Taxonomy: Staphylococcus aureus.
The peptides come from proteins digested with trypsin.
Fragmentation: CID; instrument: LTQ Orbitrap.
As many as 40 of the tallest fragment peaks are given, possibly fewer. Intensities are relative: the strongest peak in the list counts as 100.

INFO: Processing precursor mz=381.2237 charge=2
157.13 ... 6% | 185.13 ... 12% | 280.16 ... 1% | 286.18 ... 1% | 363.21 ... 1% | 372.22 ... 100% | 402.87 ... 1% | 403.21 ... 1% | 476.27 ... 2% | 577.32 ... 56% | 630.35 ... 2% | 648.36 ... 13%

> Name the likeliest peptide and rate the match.
IATSLEK (probable, 95%)

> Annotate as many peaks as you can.
372.22 = precursor-H2O^2, 577.32 = y(5), 648.36 = y(6), 185.13 = b(2), 157.13 = a(2), 476.27 = y(4), 630.35 = y(6)-H2O, 280.16 = y(5)-H2O^2, 286.18 = b(3)

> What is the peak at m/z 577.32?
The peak at m/z 577.32 is assigned to y(5), which represents the last 5 residues (TSLEK), charge 1+.

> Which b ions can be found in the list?
b2 and b3.